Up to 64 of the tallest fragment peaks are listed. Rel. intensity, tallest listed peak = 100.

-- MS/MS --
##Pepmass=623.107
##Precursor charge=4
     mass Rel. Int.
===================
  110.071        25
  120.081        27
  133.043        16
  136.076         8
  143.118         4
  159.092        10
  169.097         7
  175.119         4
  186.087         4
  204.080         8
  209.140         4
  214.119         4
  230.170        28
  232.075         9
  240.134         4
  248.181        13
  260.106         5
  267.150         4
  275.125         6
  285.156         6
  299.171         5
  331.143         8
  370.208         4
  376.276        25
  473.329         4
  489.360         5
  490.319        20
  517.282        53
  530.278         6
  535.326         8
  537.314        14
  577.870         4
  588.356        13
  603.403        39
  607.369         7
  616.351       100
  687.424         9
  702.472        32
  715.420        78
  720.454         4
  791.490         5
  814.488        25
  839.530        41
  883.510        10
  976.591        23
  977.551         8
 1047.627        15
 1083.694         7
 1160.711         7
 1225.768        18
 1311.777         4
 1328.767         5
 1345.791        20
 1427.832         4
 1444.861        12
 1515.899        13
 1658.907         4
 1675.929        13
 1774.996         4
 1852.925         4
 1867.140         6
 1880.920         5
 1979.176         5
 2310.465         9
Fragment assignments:
110.071,imm. H
133.043,imm. C(cam)
186.087,int NA
204.080,int C[Carbamidomethyl]A-CO
214.119,int VN
230.170,cleaved tag
232.075,int C[Carbamidomethyl]A
260.106,int VC[Carbamidomethyl]
275.125,int HH
285.156,int AVN
299.171,int NAL
331.143,int VC[Carbamidomethyl]A
370.208,int NALA
376.276,y1
490.319,y2
517.282,b3
588.356,a4
603.403,y3
616.351,b4
687.424,a5
702.472,y4
715.420,b5
814.488,b6
839.530,y5
976.591,y6
1047.627,y7
1160.711,y8
1328.767,y10-NH3
1345.791,y10
1427.832,y11-NH3
1444.861,y11
1515.899,y12
1658.907,y13-NH3
1675.929,y13
1774.996,y14
Likeliest peptide: [TMT6plex]-GTEVVVC[Carbamidomethyl]AVNALAHHVLNK[TMT6plex]
P(correct): 0.99
Other candidates: -
Modifications: a TMT 6/10/11-plex tag on the N-terminus, carbamidomethylation on C7 and a TMT 6/10/11-plex tag on K19 | Explained intensity: 76% | Bond coverage: 15 of 18 | Neutral mass: 2488.399 Da

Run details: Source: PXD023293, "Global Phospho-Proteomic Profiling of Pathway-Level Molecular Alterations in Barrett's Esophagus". Derived from Homo sapiens. Sample conditions: material: esophageal biopsy; multiplexed: Barrett's esophagus, paired adjacent normal and non-Barrett's control biopsies. Digestion enzyme: trypsin. Mass spectrometer: Q Exactive HF-X. Fragment m/z values are singly charged equivalents where a charge could be assigned, and as recorded otherwise.